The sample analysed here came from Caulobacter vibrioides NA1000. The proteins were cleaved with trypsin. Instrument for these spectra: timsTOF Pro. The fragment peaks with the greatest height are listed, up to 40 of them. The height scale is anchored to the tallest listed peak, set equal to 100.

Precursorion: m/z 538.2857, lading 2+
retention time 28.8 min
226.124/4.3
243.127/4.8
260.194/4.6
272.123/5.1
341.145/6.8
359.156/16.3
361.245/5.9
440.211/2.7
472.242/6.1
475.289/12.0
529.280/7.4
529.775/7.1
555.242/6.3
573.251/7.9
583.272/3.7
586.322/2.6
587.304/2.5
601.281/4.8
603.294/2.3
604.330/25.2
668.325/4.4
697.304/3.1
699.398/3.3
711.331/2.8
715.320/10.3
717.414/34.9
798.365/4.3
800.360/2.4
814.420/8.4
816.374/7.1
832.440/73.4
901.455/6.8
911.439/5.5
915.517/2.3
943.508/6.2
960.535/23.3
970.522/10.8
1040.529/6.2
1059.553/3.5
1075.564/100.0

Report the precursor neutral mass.
Evaluating 2 × (m/z − 1.00728) gives 1074.557 Da.

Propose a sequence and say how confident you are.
{"DKDLENTLK": 0.99}

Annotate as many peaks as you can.
260.194  y_2
361.245  y_3
475.289  y_4
604.330  y_5
717.414  y_6
832.440  y_7
960.535  y_8
359.156  b_3
472.242  b_4
601.281  b_5
715.320  b_6
816.374  b_7
586.322  y_5-H2O
587.304  y_5-NH3
699.398  y_6-H2O
814.420  y_7-H2O
943.508  y_8-NH3
341.145  b_3-H2O
583.272  b_5-H2O
798.365  b_7-H2O
911.439  b_8-H2O
529.280  prec-H2O++
529.775  prec-NH3++
1075.564  prec

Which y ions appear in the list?
y2, y3, y4, y5, y6, y7 and y8.

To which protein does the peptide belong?
ATP synthase subunit alpha (atpA, B8H5I2), residues 491 to 499.

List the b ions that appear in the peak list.
b3, b4, b5, b6 and b7.

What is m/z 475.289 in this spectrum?
What appears at m/z 475.289 is y_4, namely the last 4 residues (NTLK), charge 1+.